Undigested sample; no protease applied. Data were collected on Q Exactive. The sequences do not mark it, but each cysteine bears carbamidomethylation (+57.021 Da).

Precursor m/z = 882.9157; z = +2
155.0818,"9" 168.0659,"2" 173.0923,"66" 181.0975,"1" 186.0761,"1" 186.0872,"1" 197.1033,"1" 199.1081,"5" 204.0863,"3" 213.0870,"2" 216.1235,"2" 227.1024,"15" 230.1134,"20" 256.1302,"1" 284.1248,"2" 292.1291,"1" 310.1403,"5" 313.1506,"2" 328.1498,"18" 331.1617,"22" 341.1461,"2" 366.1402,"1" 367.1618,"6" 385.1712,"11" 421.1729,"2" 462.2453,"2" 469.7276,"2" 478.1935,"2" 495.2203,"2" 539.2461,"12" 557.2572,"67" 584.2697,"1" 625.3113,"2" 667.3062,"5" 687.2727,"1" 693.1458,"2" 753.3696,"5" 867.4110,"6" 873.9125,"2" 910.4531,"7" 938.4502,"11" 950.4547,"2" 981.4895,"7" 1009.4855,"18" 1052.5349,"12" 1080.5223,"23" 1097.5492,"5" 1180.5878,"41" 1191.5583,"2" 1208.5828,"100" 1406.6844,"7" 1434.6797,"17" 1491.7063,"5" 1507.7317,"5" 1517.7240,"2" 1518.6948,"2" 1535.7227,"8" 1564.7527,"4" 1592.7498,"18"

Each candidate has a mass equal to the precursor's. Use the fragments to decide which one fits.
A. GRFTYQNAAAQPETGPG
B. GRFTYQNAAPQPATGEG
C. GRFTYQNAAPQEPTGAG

A fits best. The matched b and y ions number 16 for A, 7 for B and 7 for C.

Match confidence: 0.99
Peak assignments: {"b11": 1208.5828, "y6": 557.2572, "y2": 173.0923, "a11": 1180.5878, "b10": 1080.5223, "y4": 331.1617, "y3": 230.1134, "b15": 1592.7498, "internal PET": 328.1498, "b9": 1009.4855, "b13": 1434.6797, "internal PE": 227.1024, "a10": 1052.5349, "y6-H2O": 539.2461, "b8": 938.4502, "internal PETG": 385.1712, "y2-H2O": 155.0818, "b14": 1535.7227, "a9": 981.4895, "a8": 910.4531, "a13": 1406.6844, "b7": 867.4110, "internal PET-H2O": 310.1403, "y7-H2O": 667.3062, "internal PE-CO": 199.1081, "b6": 753.3696, "a14": 1507.7317, "a15": 1564.7527, "b14-H2O": 1517.7240, "b8++": 469.7276, "b11-NH3": 1191.5583, "y4-H2O": 313.1506, "b14-NH3": 1518.6948, "b4": 462.2453, "precursor-H2O++": 873.9125, "b5": 625.3113, "internal TGP": 256.1302, "b2-NH3": 197.1033, "internal YQ": 292.1291, "internal NA": 186.0872}